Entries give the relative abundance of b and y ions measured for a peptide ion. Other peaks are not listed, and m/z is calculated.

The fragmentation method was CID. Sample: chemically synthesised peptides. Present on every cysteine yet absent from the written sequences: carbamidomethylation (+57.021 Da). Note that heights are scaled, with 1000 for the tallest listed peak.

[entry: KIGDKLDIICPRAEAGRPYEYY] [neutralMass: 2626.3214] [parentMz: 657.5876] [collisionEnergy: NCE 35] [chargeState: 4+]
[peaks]
  872.909 = 1000 [y14++]
  929.451 = 710 [y15++]
  986.965 = 683 [y16++]
  736.352 = 511 [y12++]
  1043.507 = 227 [y17++]
  414.235 = 122 [b4]
  345.145 = 97 [y2]
  542.330 = 95 [b5]
  442.266 = 91 [b8++]
  770.441 = 88 [b7]
  385.724 = 82 [b7++]
  1018.463 = 75 [y8]
  386.218 = 67 [b10+++]
  498.808 = 63 [b9++]
  805.440 = 58 [b14++]
  637.250 = 51 [y4]
  777.048 = 51 [y19+++]
  578.823 = 50 [b10++]
  883.525 = 50 [b8]
  582.275 = 41 [y14+++]
  734.303 = 40 [y5]
  537.296 = 40 [b14+++]
  833.749 = 36 [y21+++]
  328.211 = 34 [b6++]
  632.016 = 34 [b17+++]
  544.581 = 31 [y13+++]
  627.350 = 29 [b11++]
  470.603 = 23 [b12+++]
  579.982 = 22 [b16+++]
  560.975 = 18 [b15+++]
  242.186 = 17 [b2]
  609.775 = 15 [y10++]
  494.282 = 14 [b13+++]
  996.609 = 14 [b9]
  947.426 = 13 [y7]
  947.520 = 13 [b17++]
  869.469 = 13 [b16++]
  1107.554 = 11 [y18++]
  491.237 = 10 [y12+++]
  299.208 = 10 [b3]
  696.007 = 9 [y17+++]
  890.404 = 9 [y6]
  474.187 = 8 [y3]
  474.217 = 8 [y7++]
  295.180 = 7 [b8+++]
  1218.543 = 7 [y10]
  1165.068 = 6 [y19++]
  1077.578 = 6 [b19++]
  1147.505 = 6 [y9]
  418.569 = 5 [b11+++]
  705.400 = 5 [b12++]
  445.706 = 5 [y6++]
  1156.639 = 4 [b10]
  664.367 = 4 [b18+++]
  1142.099 = 3 [b20++]
  219.143 = 2 [b6+++]
  1193.578 = 2 [y20++]
  658.312 = 2 [y16+++]
  332.874 = 1 [b9+++]
  1409.793 = 1 [b12]
  1223.631 = 1 [b21++]

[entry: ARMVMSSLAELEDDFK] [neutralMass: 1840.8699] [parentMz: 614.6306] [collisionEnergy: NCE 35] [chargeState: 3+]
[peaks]
  595.307 = 1000 [b11++]
  538.765 = 417 [b10++]
  653.278 = 331 [y5]
  742.353 = 326 [y13++]
  766.362 = 285 [y6]
  895.404 = 227 [y7]
  438.725 = 175 [b8++]
  583.782 = 161 [y10++]
  474.244 = 156 [b9++]
  966.441 = 152 [y8]
  692.819 = 149 [y12++]
  659.828 = 138 [b12++]
  409.208 = 133 [y3]
  483.724 = 130 [y8++]
  717.342 = 128 [b13++]
  589.295 = 118 [b5]
  676.327 = 115 [b6]
  876.443 = 97 [b8]
  458.254 = 94 [b4]
  774.855 = 80 [b14++]
  359.186 = 62 [b3]
  763.359 = 55 [b7]
  807.873 = 54 [y14++]
  1076.523 = 54 [b10]
  448.206 = 48 [y7++]
  228.146 = 43 [b2]
  947.480 = 41 [b9]
  327.142 = 39 [y5++]
  627.298 = 39 [y11++]
  294.181 = 38 [y2]
  383.685 = 30 [y6++]
  382.183 = 29 [b7++]
  295.151 = 12 [b5++]
  205.108 = 8 [y3++]
  1079.526 = 2 [y9]
  1166.558 = 2 [y10]
  1614.739 = 2 [y14]
  1253.590 = 1 [y11]

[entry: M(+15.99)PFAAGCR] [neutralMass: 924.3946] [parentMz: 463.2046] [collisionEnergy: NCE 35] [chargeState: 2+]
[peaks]
  534.238 = 1000 [b5]
  534.245 = 1000 [y5]
  681.314 = 863 [y6]
  392.164 = 832 [b3]
  392.171 = 832 [y3]
  245.095 = 330 [b2]
  778.366 = 210 [y7]
  389.687 = 177 [y7++]
  341.160 = 106 [y6++]
  175.119 = 81 [y1]
  335.150 = 61 [y2]
  751.290 = 26 [b7]
  232.108 = 9 [y4++]
  591.260 = 8 [b6]

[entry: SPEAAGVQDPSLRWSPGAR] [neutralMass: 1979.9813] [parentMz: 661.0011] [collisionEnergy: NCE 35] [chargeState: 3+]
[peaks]
  763.397 = 1000 [y14++]
  563.809 = 790 [y10++]
  798.916 = 538 [y15++]
  834.434 = 348 [y16++]
  685.352 = 343 [y12++]
  855.384 = 317 [b9]
  734.886 = 181 [y13++]
  456.209 = 129 [b5]
  612.299 = 101 [b7]
  621.323 = 101 [y11++]
  385.172 = 57 [b4]
  314.135 = 48 [b3]
  513.230 = 30 [b6]
  740.357 = 24 [b8]
  942.527 = 17 [y8]
  400.230 = 13 [y4]
  654.831 = 12 [b13++]
  903.942 = 11 [b18++]
  415.225 = 9 [y7++]
  515.283 = 8 [y9++]
  673.342 = 8 [y6]
  471.767 = 7 [y8++]
  487.262 = 7 [y5]
  839.913 = 5 [b16++]
  791.386 = 5 [b15++]
  244.135 = 5 [y5++]
  1126.612 = 4 [y10]
  829.443 = 3 [y7]
  1039.469 = 3 [b11]
  337.174 = 3 [y6++]
  747.870 = 2 [b14++]
  1152.553 = 2 [b12]
  952.437 = 2 [b10]
  246.156 = 2 [y2]
  185.092 = 1 [b2]
  1029.559 = 1 [y9]